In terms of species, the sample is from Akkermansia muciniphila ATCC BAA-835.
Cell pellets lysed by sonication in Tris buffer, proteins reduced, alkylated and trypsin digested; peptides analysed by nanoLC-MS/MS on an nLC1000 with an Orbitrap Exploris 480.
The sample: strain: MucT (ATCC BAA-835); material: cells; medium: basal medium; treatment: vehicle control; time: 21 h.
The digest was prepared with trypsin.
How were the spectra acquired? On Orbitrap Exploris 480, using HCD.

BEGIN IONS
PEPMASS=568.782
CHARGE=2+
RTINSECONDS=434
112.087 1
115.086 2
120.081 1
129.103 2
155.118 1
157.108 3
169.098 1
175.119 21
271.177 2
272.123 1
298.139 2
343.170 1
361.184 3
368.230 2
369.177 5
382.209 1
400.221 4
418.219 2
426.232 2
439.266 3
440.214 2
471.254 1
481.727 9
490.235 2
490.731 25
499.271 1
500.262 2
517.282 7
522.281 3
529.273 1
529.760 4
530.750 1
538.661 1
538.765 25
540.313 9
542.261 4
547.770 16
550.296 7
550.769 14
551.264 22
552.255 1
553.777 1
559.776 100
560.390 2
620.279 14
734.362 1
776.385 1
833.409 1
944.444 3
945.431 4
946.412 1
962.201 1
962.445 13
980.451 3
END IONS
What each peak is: y_1 (175.119); y_3 (361.184); y_4 (517.282); b_4 (418.219); b_6 (620.279); b_7 (776.385); b_8 (833.409); b_9 (962.445); b_9++ (481.727); y_1-H2O (157.108); y_3-H2O (343.170); y_4-H2O (499.271); y_4-NH3 (500.262); b_9-H2O (944.444); parent-H2O++ (559.776); imm. R-NH3 (112.087); imm. F (120.081)
First choice: GGFRSDRGER (99%)
Modified residues: none
Calculated mass: 1135.5483 Da
Intensity explained: 51%
Bonds covered: 5 of 9
Protein's organism: Akkermansia muciniphila
Neutral mass: 1135.549 Da